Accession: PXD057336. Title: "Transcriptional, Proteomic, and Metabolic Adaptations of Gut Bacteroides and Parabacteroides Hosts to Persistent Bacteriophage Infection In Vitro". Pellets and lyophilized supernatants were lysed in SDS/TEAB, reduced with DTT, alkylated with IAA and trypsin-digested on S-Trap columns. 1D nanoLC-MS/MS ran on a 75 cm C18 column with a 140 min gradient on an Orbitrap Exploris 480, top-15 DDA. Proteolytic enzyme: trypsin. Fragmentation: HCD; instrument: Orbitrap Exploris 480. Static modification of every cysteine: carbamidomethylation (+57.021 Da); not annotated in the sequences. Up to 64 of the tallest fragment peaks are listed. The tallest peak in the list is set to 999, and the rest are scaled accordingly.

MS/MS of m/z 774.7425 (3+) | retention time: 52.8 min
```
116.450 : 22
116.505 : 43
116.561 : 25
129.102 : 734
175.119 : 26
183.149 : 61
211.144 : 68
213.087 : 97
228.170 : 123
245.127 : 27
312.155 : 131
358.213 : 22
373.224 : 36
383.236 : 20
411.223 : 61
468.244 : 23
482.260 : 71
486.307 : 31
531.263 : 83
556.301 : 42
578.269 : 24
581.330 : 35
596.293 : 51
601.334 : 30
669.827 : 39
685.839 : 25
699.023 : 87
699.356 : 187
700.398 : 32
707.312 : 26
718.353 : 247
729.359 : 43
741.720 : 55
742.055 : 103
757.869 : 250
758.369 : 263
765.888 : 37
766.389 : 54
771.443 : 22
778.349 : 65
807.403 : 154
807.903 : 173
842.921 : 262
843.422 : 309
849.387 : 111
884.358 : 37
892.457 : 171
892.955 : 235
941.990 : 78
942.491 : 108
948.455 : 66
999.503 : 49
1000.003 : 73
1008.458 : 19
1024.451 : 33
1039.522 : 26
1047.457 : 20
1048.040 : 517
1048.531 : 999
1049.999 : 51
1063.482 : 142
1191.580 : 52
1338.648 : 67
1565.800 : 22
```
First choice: VKPDVVAVGSGSDVIRPDGNQGR
ID confidence: confident
Modified residues: none | Chemical formula: C97H164N32O34 | Theoretical neutral mass: 2321.2088 Da | Error: -1.3 ppm | Bond coverage: 13 of 22 | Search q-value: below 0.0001 | Stretches of unproven order: G11-D13, V14-D18, G19-G22
Labelled peaks: 175.119 y1, 211.144 b2-NH3, 228.170 b2, 312.155 internal PDV, 411.223 internal PDVV, 482.260 internal PDVVA, 531.263 y5, 556.301 y10^2, 581.330 internal PDVVAV, 685.839 y13^2, 699.023 y21^3, 699.356 y21^3 isotope, 729.359 y14^2, 741.720 y22^3, 742.055 y22^3 isotope, 757.869 y15^2, 758.369 y15^2 isotope, 807.403 y16^2, 807.903 y16^2 isotope, 842.921 y17^2, 843.422 y17^2 isotope, 892.457 y18^2, 892.955 y18^2 isotope, 941.990 y19^2, 942.491 y19^2 isotope, 999.503 y20^2, 1000.003 y20^2 isotope, 1039.522 y21-NH3^2
Further peaks fit a co-eluting peptide: IPFKDVAAECGVSR (2+), giving 358.213 b3, 486.307 b4, 578.269 y5, 601.334 b5, 700.398 b6, 707.312 y6, 771.443 b7, 778.349 y7, 849.387 y8, 948.455 y9, 1063.482 y10, 1191.580 y11, 1338.648 y12